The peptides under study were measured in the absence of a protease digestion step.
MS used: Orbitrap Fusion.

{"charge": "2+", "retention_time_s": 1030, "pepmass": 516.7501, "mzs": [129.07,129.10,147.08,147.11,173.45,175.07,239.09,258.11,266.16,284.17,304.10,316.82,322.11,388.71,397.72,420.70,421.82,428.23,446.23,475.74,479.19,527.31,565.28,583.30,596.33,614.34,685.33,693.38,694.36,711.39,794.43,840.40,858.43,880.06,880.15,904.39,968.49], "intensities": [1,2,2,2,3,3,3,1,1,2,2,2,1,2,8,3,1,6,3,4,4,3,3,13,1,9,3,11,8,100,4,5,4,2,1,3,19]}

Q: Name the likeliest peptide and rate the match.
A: SSM[+15.9949]PSSRHK (high, 99%)

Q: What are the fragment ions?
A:
y1-H2O: 129.10
a2: 147.08
y1: 147.11
b2: 175.07
b3-CH4SO: 258.11
y2-H2O: 266.16
y2: 284.17
b3-H2O: 304.10
b3: 322.11
int PSSR: 428.23
y4: 527.31
int PSSRH: 565.28
y5-H2O: 596.33
y5: 614.34
b7-CH4SO: 685.33
y6-H2O: 693.38
y6-NH3: 694.36
y6: 711.39
y7-CH4SO: 794.43
y7: 858.43